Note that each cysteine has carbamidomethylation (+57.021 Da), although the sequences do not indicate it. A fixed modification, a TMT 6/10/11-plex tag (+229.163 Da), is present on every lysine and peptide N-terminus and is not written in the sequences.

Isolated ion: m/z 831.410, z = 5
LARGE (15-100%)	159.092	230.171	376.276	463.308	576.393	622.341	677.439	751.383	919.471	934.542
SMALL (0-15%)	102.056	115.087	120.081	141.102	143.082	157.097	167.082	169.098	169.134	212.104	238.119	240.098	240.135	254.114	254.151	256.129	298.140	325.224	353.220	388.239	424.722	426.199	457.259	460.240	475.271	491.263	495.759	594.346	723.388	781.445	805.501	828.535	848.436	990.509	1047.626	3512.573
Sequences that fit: {"GTSFEPAAADGGSSTSEEVSPSAPVGVSEWLEQTLSK": "very likely"}
Mods: only the fixed ones
Bond coverage: 14 of 36
Order not fixed by the main ion series: G1-T2, A9-W30
Explained peaks: 751.38 [b5], 463.31 [y2], 376.28 [y1], 576.39 [y3], 677.44 [y4], 622.34 [b4], 934.54 [y6], 230.17 [whole tag], 159.09 [immonium W], 919.47 [b7], 723.39 [a5], 990.51 [b8], 169.10 [PA internal], 141.10 [PA-CO internal], 594.35 [a4], 120.08 [immonium F], 102.06 [immonium E], 240.14 [PAA internal], 805.50 [y5], 475.27 [b3], 1047.63 [y7], 238.12 [PSA-H2O internal], 353.22 [PVGV internal], 254.15 [PVG internal], 848.44 [b6], 426.20 [PAAAD internal], 143.08 [AA internal], 457.26 [b3-H2O], 157.10 [VG internal], 298.14 [EPA internal], 256.13 [PSA internal], 388.24 [b2], 115.09 [AA-CO internal]

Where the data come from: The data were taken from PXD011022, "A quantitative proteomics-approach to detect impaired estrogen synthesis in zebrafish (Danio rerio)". Taxon: Danio rerio. Enzymatic digestion was performed using trypsin. Measurements were performed with Q Exactive as the instrument.